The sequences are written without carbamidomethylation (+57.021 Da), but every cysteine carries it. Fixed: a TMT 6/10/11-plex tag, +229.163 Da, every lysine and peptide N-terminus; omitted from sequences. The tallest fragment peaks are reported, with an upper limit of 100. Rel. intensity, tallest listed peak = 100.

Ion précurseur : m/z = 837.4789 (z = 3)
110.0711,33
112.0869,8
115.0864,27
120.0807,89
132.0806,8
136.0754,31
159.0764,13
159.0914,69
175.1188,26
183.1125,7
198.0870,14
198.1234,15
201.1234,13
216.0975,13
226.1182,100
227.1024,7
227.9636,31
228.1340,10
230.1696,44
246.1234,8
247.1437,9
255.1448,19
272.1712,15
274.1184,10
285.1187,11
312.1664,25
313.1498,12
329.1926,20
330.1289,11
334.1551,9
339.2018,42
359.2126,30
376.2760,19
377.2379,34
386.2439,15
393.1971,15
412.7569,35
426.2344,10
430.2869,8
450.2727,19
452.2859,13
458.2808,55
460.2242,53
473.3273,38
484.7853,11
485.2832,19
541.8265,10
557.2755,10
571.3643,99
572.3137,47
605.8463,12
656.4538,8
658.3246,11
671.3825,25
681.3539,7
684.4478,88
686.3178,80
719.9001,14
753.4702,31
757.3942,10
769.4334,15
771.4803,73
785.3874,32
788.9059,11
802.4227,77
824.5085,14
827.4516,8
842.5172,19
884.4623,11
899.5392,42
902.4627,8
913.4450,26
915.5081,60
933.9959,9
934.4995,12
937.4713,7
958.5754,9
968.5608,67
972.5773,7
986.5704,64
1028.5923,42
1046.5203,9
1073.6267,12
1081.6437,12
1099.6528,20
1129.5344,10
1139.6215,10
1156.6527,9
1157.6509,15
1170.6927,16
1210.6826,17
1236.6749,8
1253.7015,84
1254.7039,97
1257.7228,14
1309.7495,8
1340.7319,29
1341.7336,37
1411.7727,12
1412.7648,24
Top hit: EVILSAGSLASPQLLMVSGVGPR (99%)
Modifications: only the fixed ones
Molecular formula: C108[13C]4H193N28[15N]O33S
Precursor error: +0.3 ppm
Backbone bonds with an ion: 21 of 22
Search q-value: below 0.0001
Precursor neutral mass: 2509.415 Da
Ions assigned: immonium R-NH3 (112.0869), int SA (159.0764), y1 (175.1188), int LS-H2O (183.1125), int SAG-H2O (198.0870), int PQ-CO (198.1234), int LS (201.1234), int SAG (216.0975), int PQ (226.1182), cleaved tag (230.1696), y2-NH3 (255.1448), y2 (272.1712), y3-NH3 (312.1664), int SPQ (313.1498), y3 (329.1926), int PQL (339.2018), b1 (359.2126), int SPQL (426.2344), a2 (430.2869), int PQLL (452.2859), b2 (458.2808), y5 (485.2832), b3 (571.3643), y6 (572.3137), a4 (656.4538), y7 (671.3825), b4 (684.4478), b5-H2O (753.4702), b5 (771.4803), y8 (802.4227), b6-H2O (824.5085), b6 (842.5172), b7 (899.5392), y9 (915.5081), a8 (958.5754), b8-H2O (968.5608), b8 (986.5704), y10 (1028.5923), b9-H2O (1081.6437), b9 (1099.6528), y11-NH3 (1139.6215), y11 (1156.6527), b10 (1170.6927), y12-NH3 (1236.6749), y12 (1253.7015), y12 isotope (1254.7039), b11 (1257.7228), y13 (1340.7319), y13 isotope (1341.7336), y14 (1411.7727)

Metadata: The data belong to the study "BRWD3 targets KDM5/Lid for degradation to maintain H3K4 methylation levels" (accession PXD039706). Origin (species): Drosophila melanogaster. Recorded for this sample: material: embryos; time: 18-24 h after egg laying; extract: anti-HA immunoprecipitation; mixed conditions: BRWD3-HA IP and Oregon-R control IP, 3 replicates each. Protein digestion was performed with trypsin. The fragmentation method was HCD, and the measurements were made on Orbitrap Fusion.